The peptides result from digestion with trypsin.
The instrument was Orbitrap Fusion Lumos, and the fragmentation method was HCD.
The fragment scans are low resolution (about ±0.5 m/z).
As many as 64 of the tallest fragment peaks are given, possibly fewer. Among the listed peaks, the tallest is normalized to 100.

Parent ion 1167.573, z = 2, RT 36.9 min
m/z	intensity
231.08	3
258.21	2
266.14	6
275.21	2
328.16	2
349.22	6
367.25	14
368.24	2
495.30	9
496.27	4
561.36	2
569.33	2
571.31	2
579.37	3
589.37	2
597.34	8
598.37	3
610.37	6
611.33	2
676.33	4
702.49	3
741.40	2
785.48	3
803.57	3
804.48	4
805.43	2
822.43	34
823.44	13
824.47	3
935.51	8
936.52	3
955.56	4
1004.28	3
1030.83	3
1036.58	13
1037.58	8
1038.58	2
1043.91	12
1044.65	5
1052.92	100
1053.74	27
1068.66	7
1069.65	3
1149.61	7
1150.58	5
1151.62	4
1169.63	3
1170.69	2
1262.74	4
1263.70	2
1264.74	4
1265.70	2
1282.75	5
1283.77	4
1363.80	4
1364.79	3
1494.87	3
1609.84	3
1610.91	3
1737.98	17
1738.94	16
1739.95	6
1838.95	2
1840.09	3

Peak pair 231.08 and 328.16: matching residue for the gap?
Peak-to-peak difference 97.08; matches proline (P), residue mass 97.05.

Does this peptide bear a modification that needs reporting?
Nope.

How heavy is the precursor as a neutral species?
Neutral mass = 2 × (m/z − 1.00728) = 2333.131 Da.

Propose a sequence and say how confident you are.
TEPPATPNYTLITLPDDGYQK
Match probability: 90%

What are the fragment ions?
y19^2+: 1052.92
y7: 822.43
y15: 1737.98
y15 13C: 1738.94
y9: 1036.58
y7 13C: 823.44
y19-H2O^2+: 1043.91
y4: 495.30
b6: 597.34
y9 13C: 1037.58
y8: 935.51
y10: 1149.61
y5: 610.37
a10: 1044.65
y10 13C: 1150.58
y17^2+: 955.56
y12: 1363.80
b5: 496.27
b7-H2O: 676.33
y7-H2O: 804.48
y11: 1262.74
b6-H2O: 579.37
y8 13C: 936.52
b2: 231.08
b14-H2O: 1494.87
b15: 1609.84
b15 13C: 1610.91
y12 13C: 1364.79
y18^2+: 1004.28
b6 13C: 598.37
y5 13C: 611.33
y2: 275.21
y2-NH3: 258.21
y16: 1838.95
a6: 569.33
y11 13C: 1263.70
b3: 328.16

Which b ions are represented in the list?
b2, b3, b5, b6 and b15.

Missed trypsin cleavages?
The peptide contains none.

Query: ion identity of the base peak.
The identity of the m/z 1052.92 peak is y19^2+: the last 19 residues (PPATPNYTLITLPDDGYQK), charge 2+.